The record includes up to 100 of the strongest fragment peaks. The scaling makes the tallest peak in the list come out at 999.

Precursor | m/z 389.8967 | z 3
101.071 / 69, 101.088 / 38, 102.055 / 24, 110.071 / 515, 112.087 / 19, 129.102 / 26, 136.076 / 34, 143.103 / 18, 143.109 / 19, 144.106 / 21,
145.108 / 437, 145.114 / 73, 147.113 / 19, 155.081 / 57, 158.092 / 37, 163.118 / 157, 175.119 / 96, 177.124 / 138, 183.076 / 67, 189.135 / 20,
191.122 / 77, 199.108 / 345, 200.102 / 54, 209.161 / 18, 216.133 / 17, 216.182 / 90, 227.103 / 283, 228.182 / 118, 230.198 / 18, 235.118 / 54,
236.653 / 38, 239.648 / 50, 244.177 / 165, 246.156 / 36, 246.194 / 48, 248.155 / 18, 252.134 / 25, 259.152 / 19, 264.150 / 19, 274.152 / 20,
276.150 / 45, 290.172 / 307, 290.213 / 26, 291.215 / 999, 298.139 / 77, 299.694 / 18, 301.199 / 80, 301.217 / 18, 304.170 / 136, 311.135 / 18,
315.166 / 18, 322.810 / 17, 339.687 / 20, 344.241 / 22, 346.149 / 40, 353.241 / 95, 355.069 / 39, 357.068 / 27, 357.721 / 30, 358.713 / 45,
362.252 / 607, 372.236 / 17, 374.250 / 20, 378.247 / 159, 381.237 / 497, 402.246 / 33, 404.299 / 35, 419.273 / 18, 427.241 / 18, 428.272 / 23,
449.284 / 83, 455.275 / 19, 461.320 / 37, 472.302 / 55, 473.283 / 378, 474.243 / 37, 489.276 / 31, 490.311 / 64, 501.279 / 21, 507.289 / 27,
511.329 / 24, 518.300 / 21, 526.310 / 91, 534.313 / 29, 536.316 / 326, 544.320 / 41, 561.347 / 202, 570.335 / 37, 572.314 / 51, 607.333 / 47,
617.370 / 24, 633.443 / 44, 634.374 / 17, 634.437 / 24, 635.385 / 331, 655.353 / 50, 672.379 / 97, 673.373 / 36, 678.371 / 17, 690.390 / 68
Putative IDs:
* [iTRAQ4plex]-VHPEAQAK[iTRAQ4plex], 99%
Calculated monoisotopic mass: 1166.6651 Da | Matched intensity: 61% | Measured neutral mass: 1166.668 Da
Matched peaks:
mz,ion
291.215,y1
362.252,y2
490.311,y3
561.347,y4
690.390,y5
244.177,b1
381.237,b2
191.122,b2 2+
239.648,b3 2+
607.333,b4
304.170,b4 2+
678.371,b5
339.687,b5 2+
344.241,y2-H2O
472.302,y3-H2O
473.283,y3-NH3
544.320,y4-NH3
672.379,y5-H2O
216.182,a1
353.241,a2
199.108,PE-CO internal
200.102,AQ internal
227.103,PE internal
235.118,HP internal
298.139,PEA internal
101.071,imm. Q
102.055,imm. E
110.071,imm. H
145.108,whole tag

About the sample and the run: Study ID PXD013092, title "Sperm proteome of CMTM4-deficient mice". The sample originates from Mus musculus. Recorded for this sample: material: sperm; itraq mix: Cmtm4 knockout and wild type. The digest was prepared with trypsin. Analysis was carried out on Q Exactive.